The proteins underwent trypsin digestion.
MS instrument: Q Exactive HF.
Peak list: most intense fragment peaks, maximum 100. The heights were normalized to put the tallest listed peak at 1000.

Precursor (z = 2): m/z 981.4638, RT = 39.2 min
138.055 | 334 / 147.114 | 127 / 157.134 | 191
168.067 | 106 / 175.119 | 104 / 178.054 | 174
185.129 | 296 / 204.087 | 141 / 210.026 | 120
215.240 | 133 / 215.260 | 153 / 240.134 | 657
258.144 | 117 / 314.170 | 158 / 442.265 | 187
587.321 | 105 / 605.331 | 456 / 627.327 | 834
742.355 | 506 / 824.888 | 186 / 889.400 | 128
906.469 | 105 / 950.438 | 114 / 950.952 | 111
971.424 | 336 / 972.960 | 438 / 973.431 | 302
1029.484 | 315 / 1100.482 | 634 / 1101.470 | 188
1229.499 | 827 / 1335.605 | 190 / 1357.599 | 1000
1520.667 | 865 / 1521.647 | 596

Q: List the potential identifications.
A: ALEKYKEENDDFASFR, probability 99%

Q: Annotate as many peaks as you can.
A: y11 = 1357.599, y12 = 1520.667, y5 = 627.327, y10 = 1229.499, int. EK-H2O = 240.134, y9 = 1100.482, y6 = 742.355, b5 = 605.331, precursor-NH3^2+ = 972.960, y8 = 971.424, b2 = 185.129, a2 = 157.134, b11 = 1335.605, b4 = 442.265, y13^2+ = 824.888, b3 = 314.170, y14^2+ = 889.400, int. EK = 258.144, b5-H2O = 587.321, y1 = 175.119

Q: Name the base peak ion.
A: m/z: 1357.599 | Ion: y11 | Description: the last 11 residues (KEENDDFASFR), charge 1+

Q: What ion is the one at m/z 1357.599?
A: The signal at m/z 1357.599 corresponds to y11, namely the last 11 residues (KEENDDFASFR), charge 1+.

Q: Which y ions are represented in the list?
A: y1, y5, y6, y8, y9, y10, y11, y12, y13 and y14.